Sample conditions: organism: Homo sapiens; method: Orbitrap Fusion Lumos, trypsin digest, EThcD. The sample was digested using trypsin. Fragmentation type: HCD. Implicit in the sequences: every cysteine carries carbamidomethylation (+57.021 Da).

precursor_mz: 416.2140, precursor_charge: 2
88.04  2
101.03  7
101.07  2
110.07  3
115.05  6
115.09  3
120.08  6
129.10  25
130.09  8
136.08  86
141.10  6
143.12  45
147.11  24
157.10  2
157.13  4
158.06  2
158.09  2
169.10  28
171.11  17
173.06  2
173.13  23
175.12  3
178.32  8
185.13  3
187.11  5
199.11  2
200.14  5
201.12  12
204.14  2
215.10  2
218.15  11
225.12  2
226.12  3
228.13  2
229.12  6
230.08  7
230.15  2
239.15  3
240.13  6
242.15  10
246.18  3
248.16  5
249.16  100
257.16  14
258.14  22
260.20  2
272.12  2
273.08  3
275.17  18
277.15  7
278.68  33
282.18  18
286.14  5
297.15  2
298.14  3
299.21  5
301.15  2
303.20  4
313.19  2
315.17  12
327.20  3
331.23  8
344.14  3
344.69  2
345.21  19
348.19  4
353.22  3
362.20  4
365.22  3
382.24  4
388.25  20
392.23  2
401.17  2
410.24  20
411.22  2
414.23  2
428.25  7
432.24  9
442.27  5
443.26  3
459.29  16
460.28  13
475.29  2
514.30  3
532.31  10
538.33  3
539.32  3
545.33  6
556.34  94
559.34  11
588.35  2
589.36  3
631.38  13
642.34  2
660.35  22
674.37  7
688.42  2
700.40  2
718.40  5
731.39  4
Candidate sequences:
1. [+43.0058]-GGDVELAK - 40%
2. something else - 60%
Peaks accounted for: 88.04 -> imm D, 101.03 -> b1, 129.10 -> y1-H2O, 130.09 -> y1-NH3, 147.11 -> y1, 158.06 -> b2, 200.14 -> y2-H2O, 201.12 -> y2-NH3, 218.15 -> y2, 273.08 -> b3, 331.23 -> y3, 442.27 -> y4-H2O, 460.28 -> y4, 559.34 -> y5, 674.37 -> y6, 731.39 -> y7